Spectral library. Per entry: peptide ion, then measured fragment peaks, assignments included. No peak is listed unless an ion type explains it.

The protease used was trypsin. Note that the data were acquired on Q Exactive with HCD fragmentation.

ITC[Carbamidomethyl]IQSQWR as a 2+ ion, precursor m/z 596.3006
{133.043, 32%} "C(cam) immonium"
{175.119, 26%} "y1"
{187.144, 41%} "a2"
{197.129, 6%} "b2-H2O"
{215.139, 24%} "b2"
{246.128, 39%} "int C[Carbamidomethyl]I-CO"
{262.087, 25%} "int TC[Carbamidomethyl]"
{274.121, 5%} "int C[Carbamidomethyl]I"
{357.159, 29%} "b3-H2O"
{361.198, 12%} "y2"
{375.167, 17%} "b3"
{489.254, 10%} "y3"
{576.290, 47%} "y4"
{687.322, 15%} "y5-NH3"
{704.347, 100%} "y5"
{817.432, 77%} "y6"
{977.461, 84%} "y7"
{1078.507, 33%} "y8"
Est. probability: 99%

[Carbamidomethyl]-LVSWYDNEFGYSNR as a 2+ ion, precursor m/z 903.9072
{120.081, 5%} "F immonium"
{136.076, 8%} "Y immonium"
{143.118, 88%} "a1"
{159.091, 9%} "W immonium"
{175.119, 10%} "y1"
{242.186, 100%} "a2"
{246.124, 6%} "int SW-CO"
{270.182, 27%} "b2"
{274.120, 10%} "int SW"
{289.163, 3%} "y2"
{339.204, 18%} "b3-H2O"
{357.214, 16%} "b3"
{376.195, 9%} "y3"
{525.281, 7%} "b4-H2O"
{596.281, 14%} "y5"
{743.351, 17%} "y6"
{872.394, 7%} "y7"
{1101.458, 26%} "y9"
{1264.521, 33%} "y10"
{1450.617, 21%} "y11"
{1520.615, 6%} "y12-NH3"
{1537.638, 87%} "y12"
{1636.691, 9%} "y13"
Est. probability: 85%

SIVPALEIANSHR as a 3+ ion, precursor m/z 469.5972
{102.055, 3%} "E immonium"
{110.072, 5%} "H immonium"
{141.103, 18%} "int PA-CO"
{157.134, 4%} "int AL-CO"
{169.098, 34%} "int PA"
{169.134, 12%} "int VP-CO"
{173.129, 100%} "a2"
{175.119, 31%} "y1"
{185.128, 4%} "int AL"
{197.128, 8%} "int VP"
{201.124, 62%} "b2"
{215.139, 7%} "int LE-CO"
{243.134, 4%} "int LE"
{268.166, 6%} "int VPA"
{282.182, 14%} "b3-H2O"
{300.192, 4%} "b3"
{312.178, 8%} "y2"
{369.869, 10%} "y10^3"
{399.214, 6%} "y3"
{411.226, 18%} "int PALE"
{505.774, 5%} "y9^2"
{513.254, 15%} "y4"
{524.313, 5%} "int PALEI"
{554.301, 27%} "y10^2"
{584.291, 30%} "y5"
{603.835, 7%} "y11^2"
{697.376, 24%} "y6"
{826.418, 30%} "y7"
{939.503, 22%} "y8"
{1010.542, 17%} "y9"
Est. probability: 99%

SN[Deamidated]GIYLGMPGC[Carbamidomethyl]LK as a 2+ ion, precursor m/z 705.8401
{104.053, 4%} "M immonium"
{129.103, 7%} "y1-H2O"
{130.086, 7%} "y1-NH3"
{136.076, 20%} "Y immonium"
{147.113, 11%} "y1"
{203.066, 4%} "b2"
{242.078, 4%} "b3-H2O"
{249.159, 9%} "int IY-CO"
{260.086, 23%} "b3"
{277.155, 9%} "int IY"
{286.141, 7%} "int N[Deamidated]GI"
{315.112, 9%} "int PGC[Carbamidomethyl]"
{334.178, 7%} "int GIY"
{345.177, 53%} "a4"
{355.161, 13%} "b4-H2O"
{373.170, 15%} "b4"
{428.194, 8%} "int PGC[Carbamidomethyl]L"
{508.241, 13%} "a5"
{518.225, 12%} "b5-H2O"
{536.234, 7%} "b5"
{574.303, 100%} "y5"
{631.311, 5%} "b6-H2O"
{762.365, 73%} "y7"
{875.449, 47%} "y8"
{1038.512, 59%} "y9"
{1208.608, 4%} "y11"
Est. probability: 98%

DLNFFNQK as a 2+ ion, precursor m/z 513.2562
{101.071, 2%} "Q immonium"
{120.081, 9%} "F immonium"
{129.103, 4%} "y1-H2O"
{130.086, 3%} "y1-NH3"
{147.113, 5%} "y1"
{201.124, 100%} "a2"
{211.108, 1%} "b2-H2O"
{228.135, 2%} "int LN"
{229.119, 15%} "b2"
{234.124, 7%} "int NF-CO"
{243.109, 3%} "int NQ"
{257.161, 3%} "y2-H2O"
{258.145, 7%} "y2-NH3"
{262.119, 7%} "int NF"
{275.172, 4%} "y2"
{343.162, 6%} "b3"
{372.189, 5%} "y3-NH3"
{389.215, 14%} "y3"
{409.189, 4%} "int NFF"
{519.256, 4%} "y4-NH3"
{523.233, 2%} "int NFFN"
{536.284, 18%} "y4"
{666.326, 2%} "y5-NH3"
{683.351, 15%} "y5"
{780.369, 12%} "y6-NH3"
{797.395, 24%} "y6"
Est. probability: 99%